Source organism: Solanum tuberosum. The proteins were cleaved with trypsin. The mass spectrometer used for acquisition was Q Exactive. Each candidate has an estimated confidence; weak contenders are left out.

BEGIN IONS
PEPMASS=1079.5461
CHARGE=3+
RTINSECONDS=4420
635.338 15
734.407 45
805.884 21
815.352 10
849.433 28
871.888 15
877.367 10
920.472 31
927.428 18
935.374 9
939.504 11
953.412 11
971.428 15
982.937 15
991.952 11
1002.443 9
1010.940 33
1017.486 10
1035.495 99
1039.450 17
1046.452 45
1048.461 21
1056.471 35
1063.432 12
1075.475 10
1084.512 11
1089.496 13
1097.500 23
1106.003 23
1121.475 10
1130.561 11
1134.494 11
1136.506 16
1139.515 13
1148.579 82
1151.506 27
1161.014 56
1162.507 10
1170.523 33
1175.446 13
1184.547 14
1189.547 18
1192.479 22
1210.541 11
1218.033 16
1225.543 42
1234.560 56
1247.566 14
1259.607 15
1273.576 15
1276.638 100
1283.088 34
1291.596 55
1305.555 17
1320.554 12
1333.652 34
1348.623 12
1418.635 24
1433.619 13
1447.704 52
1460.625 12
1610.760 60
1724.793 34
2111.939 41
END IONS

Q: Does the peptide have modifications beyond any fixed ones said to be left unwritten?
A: Modifications to report: none.

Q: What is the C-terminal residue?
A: Leucine or isoleucine, i.e. L/I.

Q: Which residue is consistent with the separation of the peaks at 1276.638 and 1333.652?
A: Gap of 57.014 observed, consistent with residue mass 57.021 for glycine (G).

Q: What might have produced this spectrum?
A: KYETLVDADLQGNYNEEEVEQLIQVALL
Posterior probability: 0.99
Close rivals: none

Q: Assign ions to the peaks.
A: 635.338 = b5+, 734.407 = b6+, 849.433 = b7+, 920.472 = b8+, 1035.495 = b9+, 1148.579 = b10+, 1276.638 = b11+, 1333.652 = b12+, 1447.704 = b13+, 1610.760 = b14+, 805.884 = b14++, 1724.793 = b15+, 927.428 = b16++, 991.952 = b17++, 2111.939 = b18+, 1056.471 = b18++, 1106.003 = b19++, 1170.523 = b20++, 1234.560 = b21++, 1017.486 = b9-H2O+, 1130.561 = b10-H2O+, 1259.607 = b11-NH3+, 982.937 = b17-H2O++, 1097.500 = b19-NH3++, 1225.543 = b21-H2O++